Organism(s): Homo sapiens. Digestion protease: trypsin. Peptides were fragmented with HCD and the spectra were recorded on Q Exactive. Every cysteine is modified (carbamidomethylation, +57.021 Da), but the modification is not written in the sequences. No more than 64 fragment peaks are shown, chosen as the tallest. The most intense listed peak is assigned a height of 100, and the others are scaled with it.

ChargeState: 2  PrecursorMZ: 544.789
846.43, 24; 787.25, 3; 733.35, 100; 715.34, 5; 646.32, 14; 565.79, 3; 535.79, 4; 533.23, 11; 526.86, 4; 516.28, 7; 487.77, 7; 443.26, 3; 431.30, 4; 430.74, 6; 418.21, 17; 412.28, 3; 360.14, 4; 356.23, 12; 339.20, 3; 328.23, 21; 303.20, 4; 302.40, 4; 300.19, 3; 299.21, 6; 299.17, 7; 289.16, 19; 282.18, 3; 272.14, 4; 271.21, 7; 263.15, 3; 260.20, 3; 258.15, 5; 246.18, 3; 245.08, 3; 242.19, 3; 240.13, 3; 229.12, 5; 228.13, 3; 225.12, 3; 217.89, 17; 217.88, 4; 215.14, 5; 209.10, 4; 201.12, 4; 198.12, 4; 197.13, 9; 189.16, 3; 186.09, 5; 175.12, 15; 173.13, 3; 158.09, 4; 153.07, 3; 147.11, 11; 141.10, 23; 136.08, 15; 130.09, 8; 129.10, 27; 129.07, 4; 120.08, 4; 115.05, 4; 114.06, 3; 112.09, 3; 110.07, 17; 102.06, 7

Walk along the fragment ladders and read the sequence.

The neutral mass calculated from the precursor m/z 544.789 and charge 2+ is 1087.563 Da.

Starting from water plus a proton (19.018), the y series reads from the C-terminus:
y1 175.12: +156.10 = R
y2 289.16: +114.04 = N
y3 418.21: +129.05 = E
y4 533.23: +115.02 = D
y5 646.32: +113.09 = L/I
y6 733.35: +87.03 = S
y7 846.43: +113.08 = L/I
MH+ minus the last y ion: 242.14 = perhaps E + L/I, or K + N (order unknown)

b ladder as read from the N-terminus, with a proton (1.007) as the base:
b 356.23: +355.22 = a gap (residues unknown)
b 443.26: +87.03 = S

Together the steps give <gap 242.14>LSLDENR, with each open stretch written as its mass. Any L could be I.

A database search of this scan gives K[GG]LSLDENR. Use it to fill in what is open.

- K[GG]: calculated 242.138, observed 242.14
Its calculated mass is 1087.562 Da, and the precursor gives 1087.563.

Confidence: 99%
Ions assigned:
y1	175.12
y2	289.16
y3	418.21
y4	533.23
y5	646.32
y6	733.35
y7	846.43
b2	356.23
b3	443.26
y1-NH3	158.09
y2-NH3	272.14
y6-H2O	715.34
b2-NH3	339.20
a2	328.23
p-H2O++	535.79
int. LS-CO	173.13
int. LS	201.12
int. LD	229.12
int. DE	245.08
imm(E)	102.06
imm(R-NH3)	112.09